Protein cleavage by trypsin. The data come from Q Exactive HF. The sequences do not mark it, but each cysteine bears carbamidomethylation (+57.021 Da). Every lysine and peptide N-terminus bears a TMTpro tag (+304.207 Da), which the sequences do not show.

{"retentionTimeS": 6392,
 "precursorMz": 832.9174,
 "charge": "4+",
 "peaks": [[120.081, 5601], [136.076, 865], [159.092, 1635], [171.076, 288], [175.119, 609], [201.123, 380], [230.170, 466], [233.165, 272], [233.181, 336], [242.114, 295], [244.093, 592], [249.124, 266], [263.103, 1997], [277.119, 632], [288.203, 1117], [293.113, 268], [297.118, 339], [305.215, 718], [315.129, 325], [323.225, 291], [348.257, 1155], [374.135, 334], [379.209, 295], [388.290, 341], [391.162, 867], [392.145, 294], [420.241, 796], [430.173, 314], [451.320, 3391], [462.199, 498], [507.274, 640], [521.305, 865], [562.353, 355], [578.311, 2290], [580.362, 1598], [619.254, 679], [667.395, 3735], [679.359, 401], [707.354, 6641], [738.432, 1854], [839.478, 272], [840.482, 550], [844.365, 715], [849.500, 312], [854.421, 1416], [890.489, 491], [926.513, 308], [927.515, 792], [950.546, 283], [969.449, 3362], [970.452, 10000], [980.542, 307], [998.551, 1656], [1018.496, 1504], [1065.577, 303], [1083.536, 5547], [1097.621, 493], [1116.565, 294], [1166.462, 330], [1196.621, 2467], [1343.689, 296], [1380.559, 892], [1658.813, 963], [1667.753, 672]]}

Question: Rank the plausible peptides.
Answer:
1. DSAEFDLLFENAFDQWVASTASEK [99%]

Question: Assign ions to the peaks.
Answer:
120.081 immonium F
159.092 immonium W
244.093 int(EN)
249.124 int(EF-28)
263.103 int(FD)
277.119 int(EF)
297.118 int(ENA-18)
305.215 cleaved tag
315.129 int(ENA)
374.135 int(EFD-18)
391.162 int(FEN)
392.145 int(EFD)
420.241 b1
430.173 int(DQW)
451.320 y1
462.199 int(FENA)
507.274 b2
562.353 y2-18
578.311 b3
580.362 y2
667.395 y3
679.359 a4
707.354 b4
738.432 y4
839.478 y5
854.421 b5
926.513 y6
969.449 b6

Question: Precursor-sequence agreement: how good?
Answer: The m/z should be 832.9181 in theory, so the error is -0.8 ppm.

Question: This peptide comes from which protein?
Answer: Syntaxin binding protein 6 (Stxbp6, A0A8I5ZLL4), residues 192 to 215.

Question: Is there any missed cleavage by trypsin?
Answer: Count: 0.

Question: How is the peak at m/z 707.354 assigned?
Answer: At m/z 707.354 the ion is b4, which denotes the first 4 residues (DSAE), charge 1+.